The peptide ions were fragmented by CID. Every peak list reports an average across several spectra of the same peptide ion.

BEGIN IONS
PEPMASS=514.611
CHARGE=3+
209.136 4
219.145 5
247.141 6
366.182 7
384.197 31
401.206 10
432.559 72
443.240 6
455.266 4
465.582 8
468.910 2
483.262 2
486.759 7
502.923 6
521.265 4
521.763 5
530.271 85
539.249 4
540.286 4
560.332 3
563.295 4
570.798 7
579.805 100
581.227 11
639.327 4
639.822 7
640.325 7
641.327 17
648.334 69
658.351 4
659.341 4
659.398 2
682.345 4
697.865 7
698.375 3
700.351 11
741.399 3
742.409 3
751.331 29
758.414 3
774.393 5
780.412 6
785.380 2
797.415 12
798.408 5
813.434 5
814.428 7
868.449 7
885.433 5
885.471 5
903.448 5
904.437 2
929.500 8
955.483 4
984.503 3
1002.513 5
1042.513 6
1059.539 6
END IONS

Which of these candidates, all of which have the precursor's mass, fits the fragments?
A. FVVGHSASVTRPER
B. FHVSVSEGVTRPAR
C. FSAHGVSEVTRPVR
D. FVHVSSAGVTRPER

Option D: FVHVSSAGVTRPER. Matched fragment ions of the b and y series: 9 for A, 6 for B, 1 for C and 15 for D.

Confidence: 99%
Fragment assignments: 579.805 is y11(2+), 530.271 is y10(2+), 432.559 is y12(3+), 648.334 is y12(2+), 384.197 is b3, 641.327 is y5-17, 797.415 is y7-17, 401.206 is y3, 465.582 is y13(3+), 868.449 is y8-17, 640.325 is y12-17(2+) isotope, 570.798 is y11-18(2+), 639.822 is y12-17(2+), 486.759 is y9(2+), 366.182 is b3-18, 814.428 is y7, 697.865 is y13(2+), 1059.539 is y10, 1042.513 is y10-17, 247.141 is b2, 443.240 is y8(2+), 521.763 is y10-17(2+), 219.145 is a2, 885.471 is y8, 798.408 is y7-17 isotope, 658.351 is y5, 521.265 is y10-18(2+), 455.266 is a4, 955.483 is y9-17, 540.286 is y4-17, 698.375 is y13(2+) isotope, 483.262 is b4, 785.380 is b8